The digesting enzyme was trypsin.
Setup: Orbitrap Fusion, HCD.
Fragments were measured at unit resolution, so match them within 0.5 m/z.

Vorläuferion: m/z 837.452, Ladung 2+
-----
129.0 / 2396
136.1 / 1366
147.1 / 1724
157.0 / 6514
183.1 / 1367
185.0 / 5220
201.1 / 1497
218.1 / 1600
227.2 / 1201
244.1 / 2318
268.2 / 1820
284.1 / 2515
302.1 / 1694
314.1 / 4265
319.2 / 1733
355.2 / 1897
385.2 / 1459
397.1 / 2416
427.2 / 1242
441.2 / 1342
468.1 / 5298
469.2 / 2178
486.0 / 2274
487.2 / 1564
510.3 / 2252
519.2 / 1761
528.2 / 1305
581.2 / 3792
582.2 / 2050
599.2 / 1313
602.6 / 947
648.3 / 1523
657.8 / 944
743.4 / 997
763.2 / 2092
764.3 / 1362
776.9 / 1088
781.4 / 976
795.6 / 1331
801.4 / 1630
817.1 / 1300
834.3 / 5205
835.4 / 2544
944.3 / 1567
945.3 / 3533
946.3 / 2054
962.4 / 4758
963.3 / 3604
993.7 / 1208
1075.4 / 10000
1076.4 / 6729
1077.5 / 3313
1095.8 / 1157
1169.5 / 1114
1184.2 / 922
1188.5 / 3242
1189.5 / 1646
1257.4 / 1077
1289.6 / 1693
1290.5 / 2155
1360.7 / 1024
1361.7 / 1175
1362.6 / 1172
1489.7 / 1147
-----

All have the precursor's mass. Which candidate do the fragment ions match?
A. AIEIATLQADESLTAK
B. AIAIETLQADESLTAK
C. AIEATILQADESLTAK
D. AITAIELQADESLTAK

Answer: C, AIEATILQADESLTAK. Matched fragment ions of the b and y series: 16 for A, 13 for B, 19 for C and 14 for D.

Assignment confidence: 99%
Ion assignments: y1-H2O (129.0) | y1 (147.1) | a2 (157.0) | b2 (185.0) | y2-NH3 (201.1) | y2 (218.1) | y3-NH3 (302.1) | b3 (314.1) | y3 (319.2) | b4 (385.2) | b5-H2O (468.1) | b5-H2O 13C (469.2) | b5 (486.0) | y5 (519.2) | b6-H2O (581.2) | b6 (599.2) | y6 (648.3) | y7 (763.2) | y8 (834.3) | y8 13C (835.4) | y9-H2O (944.3) | y9 (962.4) | y9 13C (963.3) | y10 (1075.4) | y10 13C (1076.4) | y11 (1188.5) | y11 13C (1189.5) | y12 (1289.6) | y13 (1360.7) | y14 (1489.7)